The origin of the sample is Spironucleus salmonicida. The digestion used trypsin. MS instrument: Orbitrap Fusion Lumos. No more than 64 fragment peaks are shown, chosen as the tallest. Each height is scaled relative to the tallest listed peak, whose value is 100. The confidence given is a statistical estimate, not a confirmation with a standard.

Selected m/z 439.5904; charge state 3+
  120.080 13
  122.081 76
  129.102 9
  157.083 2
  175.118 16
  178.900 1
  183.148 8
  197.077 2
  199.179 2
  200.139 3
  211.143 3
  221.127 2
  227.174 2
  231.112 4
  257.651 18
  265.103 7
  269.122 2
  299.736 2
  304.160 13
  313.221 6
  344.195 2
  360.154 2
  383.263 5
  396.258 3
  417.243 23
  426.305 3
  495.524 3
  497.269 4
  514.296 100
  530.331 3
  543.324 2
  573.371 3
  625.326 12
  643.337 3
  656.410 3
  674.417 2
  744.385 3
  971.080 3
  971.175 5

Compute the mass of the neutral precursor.
From (m/z − 1.00728) × 3 we get 1315.749 Da.

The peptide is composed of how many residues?
11 residues long.

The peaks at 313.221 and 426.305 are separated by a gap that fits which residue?
Gap of 113.084 observed, consistent with residue mass 113.084 for leucine or isoleucine (L/I).

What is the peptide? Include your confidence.
1. AKILFTEPIER [confident]

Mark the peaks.
Imm-F 120.080
y1+ 175.118
int PI-CO 183.148
int IL-CO 199.179
b2+ 200.139
int PI 211.143
int IL 227.174
y4++ 257.651
y2+ 304.160
b3+ 313.221
y3+ 417.243
b4+ 426.305
y4-NH3+ 497.269
y4+ 514.296
b5+ 573.371
y5-H2O+ 625.326
y5+ 643.337
b6-H2O+ 656.410
b6+ 674.417
y6+ 744.385